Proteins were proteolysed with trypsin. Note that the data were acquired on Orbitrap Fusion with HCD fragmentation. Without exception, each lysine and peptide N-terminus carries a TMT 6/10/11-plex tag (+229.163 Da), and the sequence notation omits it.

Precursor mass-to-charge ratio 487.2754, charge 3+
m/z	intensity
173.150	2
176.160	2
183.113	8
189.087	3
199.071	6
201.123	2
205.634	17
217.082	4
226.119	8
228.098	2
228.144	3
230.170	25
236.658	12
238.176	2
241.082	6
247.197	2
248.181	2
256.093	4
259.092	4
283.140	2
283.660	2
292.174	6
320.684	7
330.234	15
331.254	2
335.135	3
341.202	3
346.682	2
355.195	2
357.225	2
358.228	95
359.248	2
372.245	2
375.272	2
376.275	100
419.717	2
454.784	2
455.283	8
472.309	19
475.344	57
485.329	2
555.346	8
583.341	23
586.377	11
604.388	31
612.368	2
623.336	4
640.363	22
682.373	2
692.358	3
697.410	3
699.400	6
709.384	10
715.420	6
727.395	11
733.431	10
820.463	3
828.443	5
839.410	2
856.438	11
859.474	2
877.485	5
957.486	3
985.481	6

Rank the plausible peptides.
QPQGSEEVK
Confidence in the match: 99%

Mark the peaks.
376.275 y1, 475.344 y2, 238.176 y2(2+), 604.388 y3, 733.431 y4, 820.463 y5, 877.485 y6, 358.228 b1, 455.283 b2, 583.341 b3, 640.363 b4, 727.395 b5, 856.438 b6, 985.481 b7, 359.248 y1-17, 586.377 y3-18, 715.420 y4-18, 859.474 y6-18, 623.336 b4-17, 709.384 b5-18, 839.410 b6-17, 330.234 a1, 555.346 a3, 612.368 a4, 699.400 a5, 828.443 a6, 957.486 a7, 189.087 SE-28 internal, 199.071 SE-18 internal, 217.082 SE internal, 226.119 PQ internal, 241.082 EE-18 internal, 259.092 EE internal, 283.140 PQG internal, 230.170 whole tag

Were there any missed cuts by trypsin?
Count: 0.